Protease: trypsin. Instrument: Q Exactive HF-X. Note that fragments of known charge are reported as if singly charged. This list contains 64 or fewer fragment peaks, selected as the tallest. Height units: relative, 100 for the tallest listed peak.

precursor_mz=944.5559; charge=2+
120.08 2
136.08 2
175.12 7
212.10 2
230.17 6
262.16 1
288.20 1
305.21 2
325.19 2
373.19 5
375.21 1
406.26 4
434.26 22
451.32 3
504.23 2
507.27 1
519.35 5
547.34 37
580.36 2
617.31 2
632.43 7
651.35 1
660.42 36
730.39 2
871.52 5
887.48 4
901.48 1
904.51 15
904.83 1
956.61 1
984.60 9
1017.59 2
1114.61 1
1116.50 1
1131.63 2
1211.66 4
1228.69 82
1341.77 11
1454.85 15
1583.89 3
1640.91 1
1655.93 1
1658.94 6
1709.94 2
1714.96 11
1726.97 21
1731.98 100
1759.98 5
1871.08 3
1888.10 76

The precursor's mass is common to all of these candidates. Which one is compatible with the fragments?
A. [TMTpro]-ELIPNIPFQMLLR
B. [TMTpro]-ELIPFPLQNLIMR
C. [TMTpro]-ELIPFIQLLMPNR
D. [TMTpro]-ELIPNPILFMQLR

A fits best.

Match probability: 99%
What each peak is:
mz,ion
120.08,imm. F
175.12,y1
212.10,PN internal
288.20,y2
305.21,whole tag
325.19,IPN internal
373.19,PFQ internal
406.26,a1
434.26,b1
504.23,PFQM internal
519.35,a2
547.34,b2
617.31,PFQML internal
632.43,a3
660.42,b3
730.39,PFQMLL internal
871.52,b5
887.48,y7-17
904.51,y7
956.61,a6
984.60,b6
1017.59,y8
1114.61,y9-17
1131.63,y9
1211.66,y10-17
1228.69,y10
1341.77,y11
1454.85,y12
1583.89,b11-17
1888.10,precursor